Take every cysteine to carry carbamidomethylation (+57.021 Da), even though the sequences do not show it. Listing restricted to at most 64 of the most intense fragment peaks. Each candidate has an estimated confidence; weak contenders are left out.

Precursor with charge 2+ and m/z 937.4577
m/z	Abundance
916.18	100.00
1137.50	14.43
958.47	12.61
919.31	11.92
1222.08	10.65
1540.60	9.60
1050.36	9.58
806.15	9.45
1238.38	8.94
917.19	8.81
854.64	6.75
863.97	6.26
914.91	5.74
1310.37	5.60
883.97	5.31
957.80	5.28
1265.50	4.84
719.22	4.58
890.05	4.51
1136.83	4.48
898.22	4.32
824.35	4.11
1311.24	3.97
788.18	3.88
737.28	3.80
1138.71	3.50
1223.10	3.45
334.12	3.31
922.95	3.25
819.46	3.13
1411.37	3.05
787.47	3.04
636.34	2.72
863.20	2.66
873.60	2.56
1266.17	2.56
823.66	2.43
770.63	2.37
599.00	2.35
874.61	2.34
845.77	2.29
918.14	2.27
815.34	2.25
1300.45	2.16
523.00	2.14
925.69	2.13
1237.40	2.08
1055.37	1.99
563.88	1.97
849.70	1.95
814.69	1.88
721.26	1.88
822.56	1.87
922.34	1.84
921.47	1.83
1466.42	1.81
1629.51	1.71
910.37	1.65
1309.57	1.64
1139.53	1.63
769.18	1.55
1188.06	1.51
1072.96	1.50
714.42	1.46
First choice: IMYDLTSK[+6.0201]PPGTTEWE
Estimated probability: 0.99
Close rivals: nothing close
Modified residues: a heavy SILAC label on K8 | Theoretical neutral mass: 1872.8911 Da | Precursor mass error: +5.2 ppm | Protein match: GMP synthase [glutamine-hydrolyzing] (Gmps, Q3THK7) | Protein positions: 678-693 | Neutral mass: 1872.901 Da
Annotation:
334.12 y2
523.00 b4
636.34 b5
719.22 b6-H2O
737.28 b6
806.15 b7-H2O
815.34 y14(2+)
824.35 b7
898.22 y8-H2O
916.18 y8
917.19 y8+i
958.47 b8
1050.36 y9
1055.37 b9
1137.50 y10
1238.38 y11
1310.37 b12
1311.24 b12+i
1540.60 b14

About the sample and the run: Organism(s): Mus musculus. Experimental condition: strain: TtT/GF; material: cultured cells; silac mix: vehicle (light) and SB431542 TGFβ receptor I inhibitor (heavy); fraction: fraction 2. For digestion, trypsin was used. Analysis was carried out on LTQ Orbitrap. Fragments were measured at unit resolution, so match them within 0.5 m/z.